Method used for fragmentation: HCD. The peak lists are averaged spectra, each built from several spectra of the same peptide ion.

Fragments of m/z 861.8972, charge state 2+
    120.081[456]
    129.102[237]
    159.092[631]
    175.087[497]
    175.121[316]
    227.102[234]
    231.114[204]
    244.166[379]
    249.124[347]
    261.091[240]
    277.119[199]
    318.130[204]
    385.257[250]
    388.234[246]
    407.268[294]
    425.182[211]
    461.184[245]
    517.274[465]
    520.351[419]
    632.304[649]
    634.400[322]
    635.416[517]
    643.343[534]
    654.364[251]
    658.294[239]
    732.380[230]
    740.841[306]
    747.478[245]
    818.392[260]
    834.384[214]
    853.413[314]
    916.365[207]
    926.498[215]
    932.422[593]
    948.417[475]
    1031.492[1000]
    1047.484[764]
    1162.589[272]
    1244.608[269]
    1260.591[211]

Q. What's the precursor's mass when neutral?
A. By the relation M = (m/z − 1.00728) × 2, M is 1721.780 Da.

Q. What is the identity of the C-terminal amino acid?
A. R = arginine.

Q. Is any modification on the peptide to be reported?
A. Reportable modification: yes; oxidation on V5.

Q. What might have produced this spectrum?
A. EFWNV[+15.9949]VNWDEAAAR
Estimated confidence: confident, 99%

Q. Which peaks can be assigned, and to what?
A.
175.12: y1+
388.23: y4+
517.27: y5+
632.30: y6+
818.39: y7+
932.42: y8+
1031.49: y9+
1260.59: y11+
277.12: b2+
249.12: a2+
120.08: imm. F
159.09: imm. W